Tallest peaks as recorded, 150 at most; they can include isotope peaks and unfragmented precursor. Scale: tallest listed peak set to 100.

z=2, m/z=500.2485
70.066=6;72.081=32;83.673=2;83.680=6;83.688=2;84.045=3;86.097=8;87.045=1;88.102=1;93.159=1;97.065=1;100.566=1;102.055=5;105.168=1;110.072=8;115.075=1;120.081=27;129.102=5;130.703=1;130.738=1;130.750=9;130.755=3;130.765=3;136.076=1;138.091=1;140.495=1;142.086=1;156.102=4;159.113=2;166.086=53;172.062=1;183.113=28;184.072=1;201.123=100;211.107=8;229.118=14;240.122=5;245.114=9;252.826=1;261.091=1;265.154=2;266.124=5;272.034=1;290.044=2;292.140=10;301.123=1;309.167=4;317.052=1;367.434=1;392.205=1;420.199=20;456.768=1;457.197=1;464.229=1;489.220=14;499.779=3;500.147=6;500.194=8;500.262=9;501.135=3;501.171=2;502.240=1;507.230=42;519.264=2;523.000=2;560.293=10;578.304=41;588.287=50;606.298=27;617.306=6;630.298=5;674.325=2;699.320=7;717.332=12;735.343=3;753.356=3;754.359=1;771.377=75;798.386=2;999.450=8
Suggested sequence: EVPGHQSVF
Estimated probability: 99%
Not ruled out: n/a
Modifications: none; Intensity explained: 62%; Cleavages seen: 5 of 8; Source protein: Cleavage and polyadenylation specificity factor subunit 2 (CPSF2, Q9P2I0)
Assignments:
- immonium P, 70.066
- immonium V, 72.081
- immonium E-18, 84.045
- a1, 102.055
- immonium H, 110.072
- immonium F, 120.081
- y1, 166.086
- a2, 201.123
- b2-18, 211.107
- b2, 229.118
- y2, 265.154
- internal HQ, 266.124
- internal PGH, 292.140
- internal PGHQ, 420.199
- b5-18, 502.240
- internal PGHQS, 507.230
- internal PGHQSV, 606.298
- y5, 617.306
- b6-18, 630.298
- y6, 674.325
- b7-18, 717.332
- b7, 735.343
- y7, 771.377

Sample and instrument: In terms of species, the sample is from Homo sapiens. Recorded for this sample: material: leukemic blasts; clinical group: acute myeloid leukemia; extract: MHC class I peptides. These are peptides measured without any protease digest. Instrument for these spectra: Q Exactive HF.